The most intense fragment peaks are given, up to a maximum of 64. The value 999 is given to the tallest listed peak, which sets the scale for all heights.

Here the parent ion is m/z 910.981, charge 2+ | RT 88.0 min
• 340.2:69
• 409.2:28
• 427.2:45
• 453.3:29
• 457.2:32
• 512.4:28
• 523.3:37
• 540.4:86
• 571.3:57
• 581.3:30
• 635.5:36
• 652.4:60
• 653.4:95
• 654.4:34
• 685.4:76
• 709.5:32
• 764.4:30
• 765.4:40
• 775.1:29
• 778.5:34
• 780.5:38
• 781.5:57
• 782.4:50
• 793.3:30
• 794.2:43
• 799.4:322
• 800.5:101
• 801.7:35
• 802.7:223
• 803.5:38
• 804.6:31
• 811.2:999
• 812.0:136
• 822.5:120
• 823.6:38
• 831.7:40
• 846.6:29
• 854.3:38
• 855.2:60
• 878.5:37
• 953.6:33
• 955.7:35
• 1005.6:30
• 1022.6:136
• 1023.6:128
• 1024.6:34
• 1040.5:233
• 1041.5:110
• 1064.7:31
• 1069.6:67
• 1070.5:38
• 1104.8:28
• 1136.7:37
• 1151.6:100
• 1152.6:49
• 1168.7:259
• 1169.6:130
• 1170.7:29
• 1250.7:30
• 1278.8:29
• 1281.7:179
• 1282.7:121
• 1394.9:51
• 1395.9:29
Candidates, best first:
- ISPEIIQQINNNFYK (confidence 99%)
Modified residues: none | Theoretical neutral mass: 1819.9468 Da | Bond coverage: 9 of 14 | Neutral mass: 1819.947 Da | Stretches of unproven order: I1-S2, P3-E4, Q8-I9, F13-K15
Fragment ions: 811.2 = y13++; 799.4 = y6+; 1168.7 = y9+; 1040.5 = y8+; 1281.7 = y10+; 1022.6 = b9+; 1169.6 = y9+ isotope; 1282.7 = y10+ isotope; 1041.5 = y8+ isotope; 800.5 = y6+ isotope; 1151.6 = y9-NH3+; 653.4 = b6+; 540.4 = b5+; 685.4 = y5+; 781.5 = b7+; 571.3 = y4+; 1394.9 = y11+; 1152.6 = y9-NH3+ isotope; 427.2 = b4+; 1136.7 = b10+; 635.5 = b6-H2O+; 654.4 = b6+ isotope; 457.2 = y3+; 1005.6 = b9-NH3+; 764.4 = b7-NH3+; 1250.7 = b11+; 1395.9 = y11+ isotope; 512.4 = a5+; 409.2 = b4-H2O+

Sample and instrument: The study's record names Mesomycoplasma hyopneumoniae 232 and Mycoplasma feriruminatoris. Recorded for this sample: strain: 232; material: cells; medium: Hayflick medium without glucose with 0.5% sodium pyruvate; time: 48 h growth. Digest: trypsin. Data were collected with CID fragmentation on LTQ Orbitrap Velos. Expect fragment mass errors of up to 0.5 m/z.